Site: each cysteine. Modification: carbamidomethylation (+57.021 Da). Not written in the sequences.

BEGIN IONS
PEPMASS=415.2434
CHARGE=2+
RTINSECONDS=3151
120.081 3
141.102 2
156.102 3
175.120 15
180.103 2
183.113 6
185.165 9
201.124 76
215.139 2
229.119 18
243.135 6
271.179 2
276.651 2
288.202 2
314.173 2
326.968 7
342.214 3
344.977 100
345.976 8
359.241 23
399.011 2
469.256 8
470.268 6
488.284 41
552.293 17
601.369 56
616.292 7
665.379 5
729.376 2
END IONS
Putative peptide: DLLEAIR (60%) / DIIEAIR (35%)
Leucine and isoleucine cannot be told apart here.
Observed mass: 828.472 Da
Labelled peaks, taking the likeliest candidate:
* 175.120 = y1
* 201.124 = a2
* 215.139 = LE-CO internal
* 229.119 = b2
* 243.135 = LE internal
* 271.179 = y2-NH3
* 288.202 = y2
* 314.173 = LEA internal
* 342.214 = y3-NH3
* 359.241 = y3
* 488.284 = y4
* 601.369 = y5

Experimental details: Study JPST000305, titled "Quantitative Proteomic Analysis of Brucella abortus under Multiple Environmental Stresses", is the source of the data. Source organism: Brucella abortus. Experimental condition: strain: 104-M; material: cells. Proteins were digested with trypsin. Spectra were acquired on Q Exactive.